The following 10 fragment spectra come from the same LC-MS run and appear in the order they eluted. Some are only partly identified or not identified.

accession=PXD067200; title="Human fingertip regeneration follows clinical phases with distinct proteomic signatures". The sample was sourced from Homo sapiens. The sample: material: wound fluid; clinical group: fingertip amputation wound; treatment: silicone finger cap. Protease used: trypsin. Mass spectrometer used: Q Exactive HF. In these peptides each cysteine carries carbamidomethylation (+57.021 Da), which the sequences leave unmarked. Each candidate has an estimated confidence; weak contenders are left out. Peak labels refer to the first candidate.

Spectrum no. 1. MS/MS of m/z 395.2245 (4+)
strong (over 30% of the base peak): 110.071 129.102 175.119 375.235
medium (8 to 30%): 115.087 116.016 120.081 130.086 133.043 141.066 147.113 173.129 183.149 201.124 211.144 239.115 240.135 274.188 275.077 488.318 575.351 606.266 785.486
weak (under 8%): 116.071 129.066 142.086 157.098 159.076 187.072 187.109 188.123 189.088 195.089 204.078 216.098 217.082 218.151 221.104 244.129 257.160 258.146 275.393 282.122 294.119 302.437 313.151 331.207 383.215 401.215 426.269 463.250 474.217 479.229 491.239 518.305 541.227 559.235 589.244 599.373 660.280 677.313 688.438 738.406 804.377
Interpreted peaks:
y1: 175.119
y2: 274.188
y3: 375.235
y3(2+): 188.123
y4: 488.318
y5: 575.351
y6: 688.438
y7: 785.486
b2: 216.098
y2-17: 257.160
int PSQ: 313.151
int KPLS: 426.269
immonium H: 110.071
Peptide matches: {"NTHPSQKPLSITVR": "high, 99%"}
Modified residues: none | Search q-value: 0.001 | Peptide ends: one end was not made by the enzyme

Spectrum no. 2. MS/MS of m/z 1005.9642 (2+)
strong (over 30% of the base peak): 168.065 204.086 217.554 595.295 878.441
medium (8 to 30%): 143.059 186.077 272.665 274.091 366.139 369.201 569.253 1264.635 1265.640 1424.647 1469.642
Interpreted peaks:
y3: 369.201
y5: 595.295
y8: 878.441
y12: 1264.635
y13: 1424.647
b5-18: 569.253
y12 M+1: 1265.640
Peptide matches: {"ESQELCGTEVPSVPEHGR": "fairly high, 90%"}
Modified residues: only the fixed ones | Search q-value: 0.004 | Peptide ends: one end was not made by the enzyme

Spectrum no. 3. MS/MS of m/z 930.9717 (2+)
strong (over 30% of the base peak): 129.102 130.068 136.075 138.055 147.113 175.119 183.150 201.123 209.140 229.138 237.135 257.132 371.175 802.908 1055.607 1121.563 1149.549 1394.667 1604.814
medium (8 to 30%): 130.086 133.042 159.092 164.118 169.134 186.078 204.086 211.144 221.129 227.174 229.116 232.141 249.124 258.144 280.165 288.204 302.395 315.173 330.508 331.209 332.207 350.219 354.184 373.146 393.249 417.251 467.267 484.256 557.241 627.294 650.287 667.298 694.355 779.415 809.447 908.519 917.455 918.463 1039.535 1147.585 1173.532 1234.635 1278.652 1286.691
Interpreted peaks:
y1: 175.119
y2: 232.141
y3: 331.209
y6: 694.355
y10: 1121.563
y11: 1234.635
y12: 1394.667
y14: 1604.814
y14(2+): 802.908
b2: 257.132
b3: 354.184
b4: 467.267
b5: 627.294
a2: 229.138
int PIC: 371.175
int PICL: 484.256
immonium C(cam): 133.042
immonium Y: 136.075
Peptide matches: {"[Delta:H(2)C(2)]-VMPICLPSKDYAEVGR": "fairly high, 90%"}
Modified residues: an acetaldehyde adduct on the N-terminus | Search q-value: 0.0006

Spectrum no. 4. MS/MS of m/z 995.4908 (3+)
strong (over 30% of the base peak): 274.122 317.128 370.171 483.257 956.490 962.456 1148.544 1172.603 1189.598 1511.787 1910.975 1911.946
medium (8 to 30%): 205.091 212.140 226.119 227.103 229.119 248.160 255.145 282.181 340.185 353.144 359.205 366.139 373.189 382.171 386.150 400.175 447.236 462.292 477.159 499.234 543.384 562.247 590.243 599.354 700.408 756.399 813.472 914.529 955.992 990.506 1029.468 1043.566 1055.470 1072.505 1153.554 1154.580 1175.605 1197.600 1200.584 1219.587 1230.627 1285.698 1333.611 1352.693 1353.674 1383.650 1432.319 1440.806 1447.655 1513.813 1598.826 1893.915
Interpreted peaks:
y2: 248.160
y4: 462.292
y5: 599.354
y7: 813.472
y8: 914.529
y9: 1043.566
y10: 1172.603
y11: 1285.698
y13: 1511.787
y13(2+): 756.399
y14: 1598.826
y17: 1911.946
y17(2+): 956.490
b2: 274.122
b3: 373.189
b5: 590.243
a5: 562.247
int CVG: 317.128
int PEL: 340.185
int CVGC: 477.159
Peptide matches: {"ICVGCPRDIPTN[Deamidated]SPELEETLTHTITK selected as M+2": "low, 60%", "ICVGCPRDIPTNSPELEETLTHTITK selected as M+3": "very low, 30%"}
The 1 Da shift has two readings: isotope or deamidation.

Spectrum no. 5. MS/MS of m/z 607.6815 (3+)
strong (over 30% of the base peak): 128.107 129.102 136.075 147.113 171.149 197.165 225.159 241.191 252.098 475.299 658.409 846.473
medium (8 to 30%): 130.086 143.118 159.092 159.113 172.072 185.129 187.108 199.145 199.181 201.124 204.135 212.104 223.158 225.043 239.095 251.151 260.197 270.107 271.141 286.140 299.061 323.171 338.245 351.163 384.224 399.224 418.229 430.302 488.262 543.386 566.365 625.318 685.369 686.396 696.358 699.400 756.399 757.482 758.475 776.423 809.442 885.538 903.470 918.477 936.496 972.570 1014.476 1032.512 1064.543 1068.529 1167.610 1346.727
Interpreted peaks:
y1: 147.113
y2: 260.197
y4: 430.302
y5: 543.386
y6: 658.409
y7: 757.482
y8: 885.538
y9: 972.570
y12: 1346.727
b2: 225.159
b3: 338.245
b4: 475.299
b6: 686.396
b8: 936.496
b9: 1064.543
y1-18: 129.102
y1-17: 130.086
b8-18: 918.477
a2: 197.165
int DIG: 286.140
int DIGL: 399.224
immonium Y: 136.075
Peptide matches: {"[Delta:H(2)C(2)]-VVLHPNYSQVDIGLIK": "fairly high, 85%"}
Modified residues: an acetaldehyde adduct on the N-terminus | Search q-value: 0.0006

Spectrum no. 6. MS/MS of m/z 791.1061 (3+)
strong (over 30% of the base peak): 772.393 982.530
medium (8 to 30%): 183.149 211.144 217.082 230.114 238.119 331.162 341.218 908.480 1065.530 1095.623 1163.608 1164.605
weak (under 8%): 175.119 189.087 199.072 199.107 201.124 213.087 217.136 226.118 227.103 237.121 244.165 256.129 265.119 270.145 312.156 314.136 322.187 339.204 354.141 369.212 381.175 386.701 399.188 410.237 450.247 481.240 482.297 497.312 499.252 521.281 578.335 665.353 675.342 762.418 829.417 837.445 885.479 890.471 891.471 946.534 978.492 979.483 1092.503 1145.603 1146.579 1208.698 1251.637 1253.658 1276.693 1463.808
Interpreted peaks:
y1: 175.119
y6: 675.342
y7: 772.393
y7(2+): 386.701
y8: 885.479
y9: 982.530
y10: 1095.623
y11: 1208.698
y14: 1463.808
b2: 230.114
b3: 331.162
b5: 499.252
b8: 837.445
b9: 908.480
b12: 1163.608
b13: 1276.693
y4-17(2+): 237.121
b2-17: 213.087
b3-17: 314.136
b5-18: 481.240
b9-18: 890.471
b12-18: 1145.603
b12-17: 1146.579
int PI-28: 183.149
int TP: 199.107
int PI: 211.144
int APS-18: 238.119
int APS: 256.129
int TPA: 270.145
int PIQ: 339.204
int PSAI: 369.212
int APIQ: 410.237
int PSAIL: 482.297
b12 M+1: 1164.605
Peptide matches: {"TQTPAPIQAPSAILPLPGQSVER": "high, 99%"}
Modified residues: none | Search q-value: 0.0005 | Peptide ends: one end was not made by the enzyme

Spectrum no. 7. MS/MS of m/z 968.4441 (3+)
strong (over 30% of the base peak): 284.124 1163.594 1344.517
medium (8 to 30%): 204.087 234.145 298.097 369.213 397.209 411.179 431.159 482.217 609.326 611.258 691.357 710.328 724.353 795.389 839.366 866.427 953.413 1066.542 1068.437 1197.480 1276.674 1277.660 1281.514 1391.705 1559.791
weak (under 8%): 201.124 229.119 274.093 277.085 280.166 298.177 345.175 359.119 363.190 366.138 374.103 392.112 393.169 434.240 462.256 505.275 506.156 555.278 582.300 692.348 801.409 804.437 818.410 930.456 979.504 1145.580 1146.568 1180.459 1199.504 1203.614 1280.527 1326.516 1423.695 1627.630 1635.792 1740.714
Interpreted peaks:
y2: 234.145
y3: 363.190
y4: 462.256
y5: 609.326
y6: 724.353
y7: 795.389
y8: 866.427
y9: 979.504
y10: 1066.542
y11: 1163.594
y11(2+): 582.300
y12: 1276.674
y13: 1391.705
y15: 1559.791
b2: 298.097
b3: 411.179
b4: 482.217
b5: 611.258
b6: 710.328
b7: 839.366
b8: 953.413
b9: 1068.437
b10: 1197.480
b11: 1344.517
b14: 1627.630
b15: 1740.714
y3-18: 345.175
y11-18: 1145.580
y11-17: 1146.568
b3-18: 393.169
b10-17: 1180.459
b11-64: 1280.527
b11-18: 1326.516
int SL: 201.124
int EV: 229.119
int EM[Oxidation]: 277.085
int LPS-18: 280.166
int PAD: 284.124
int LPS: 298.177
int END: 359.119
int PSLA: 369.213
int DEM[Oxidation]-18: 374.103
int DEM[Oxidation]: 392.112
int PADL: 397.209
int M[Oxidation]PAD: 431.159
int NDEM[Oxidation]: 506.156
int PSLAAD: 555.278
Peptide matches: {"HCIAEVENDEM[Oxidation]PADLPSLAADFVESK": "high, 99%"}
Modified residues: oxidation on M11 | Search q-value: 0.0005 | Peptide ends: one end was not made by the enzyme

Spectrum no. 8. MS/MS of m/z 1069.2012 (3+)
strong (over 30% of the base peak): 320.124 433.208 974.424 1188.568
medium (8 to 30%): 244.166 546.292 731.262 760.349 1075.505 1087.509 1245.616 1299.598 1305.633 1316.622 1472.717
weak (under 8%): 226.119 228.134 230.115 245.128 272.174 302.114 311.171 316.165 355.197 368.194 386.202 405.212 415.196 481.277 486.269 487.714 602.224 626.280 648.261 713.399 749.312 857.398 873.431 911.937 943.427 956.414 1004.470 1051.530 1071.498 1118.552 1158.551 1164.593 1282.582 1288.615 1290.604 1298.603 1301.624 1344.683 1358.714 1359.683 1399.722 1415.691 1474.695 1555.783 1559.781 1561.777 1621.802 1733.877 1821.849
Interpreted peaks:
y2: 244.166
y5: 648.261
y6: 749.312
y8: 974.424
y8(2+): 487.714
y9: 1087.509
y10: 1188.568
y11: 1316.622
y12: 1415.691
y13: 1472.717
b2: 320.124
b3: 433.208
b4: 546.292
b9: 1158.551
b10: 1305.633
b14: 1733.877
b23(2+): 1359.683
y3-18: 355.197
y8-18: 956.414
y11-18: 1298.603
y11-17: 1299.598
b2-18: 302.114
b3-18: 415.196
b10-17: 1288.615
b18-17(2+): 1051.530
a3: 405.212
int PQ: 226.119
int NI: 228.134
int QT: 230.115
int FP: 245.128
int PFA: 316.165
int GVQT: 386.202
int PFALG: 486.269
int PQTCD: 602.224
int PQTCDE: 731.262
int PEKEEF: 760.349
Peptide matches: {"[Acetyl]-YNILPEKEEFPFALGVQTLPQTCDEPK": "fairly high, 85%"}
Modified residues: acetylation on the N-terminus | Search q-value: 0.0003

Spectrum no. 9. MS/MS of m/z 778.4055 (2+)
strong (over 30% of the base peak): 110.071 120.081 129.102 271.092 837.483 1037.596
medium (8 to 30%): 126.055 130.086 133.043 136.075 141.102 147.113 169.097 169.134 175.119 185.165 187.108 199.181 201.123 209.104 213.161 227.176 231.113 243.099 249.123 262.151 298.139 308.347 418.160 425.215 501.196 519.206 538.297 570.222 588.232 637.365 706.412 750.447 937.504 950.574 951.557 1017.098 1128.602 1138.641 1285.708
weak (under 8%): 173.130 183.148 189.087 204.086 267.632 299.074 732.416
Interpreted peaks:
y1: 175.119
y2: 262.151
y3: 425.215
y4: 538.297
y5: 637.365
y6: 750.447
y7: 837.483
y8: 950.574
y9: 1037.596
y10: 1138.641
y11: 1285.708
b2: 271.092
b3: 418.160
b4: 519.206
b4-18: 501.196
b5-18: 588.232
a2: 243.099
int SL-28: 173.130
int LV-28: 185.165
int TS: 189.087
int SL: 201.123
int LV: 213.161
int FT-18: 231.113
int FT: 249.123
immonium F: 120.081
immonium Y: 136.075
Peptide matches: {"[Delta:H(2)C(2)]-EDFTSLSLVLYSR": "fairly high, 90%"}
Modified residues: an acetaldehyde adduct on the N-terminus | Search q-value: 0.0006

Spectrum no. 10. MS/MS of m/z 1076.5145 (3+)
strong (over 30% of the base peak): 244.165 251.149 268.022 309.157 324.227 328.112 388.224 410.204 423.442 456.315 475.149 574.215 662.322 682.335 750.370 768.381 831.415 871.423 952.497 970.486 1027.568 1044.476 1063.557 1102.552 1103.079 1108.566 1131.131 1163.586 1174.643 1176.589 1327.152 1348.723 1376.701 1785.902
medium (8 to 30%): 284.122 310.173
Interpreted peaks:
y7: 871.423
y8: 970.486
y11: 1348.723
y14(2+): 831.415
y18(2+): 1102.552
b3: 328.112
b4: 475.149
b5: 574.215
y8-18: 952.497
Peptide matches: {"DPDM[Oxidation]VWDFWSLRPESLHQVSFLFSDR selected as M+2": "fairly high, 85%"}
Modified residues: oxidation on M4 | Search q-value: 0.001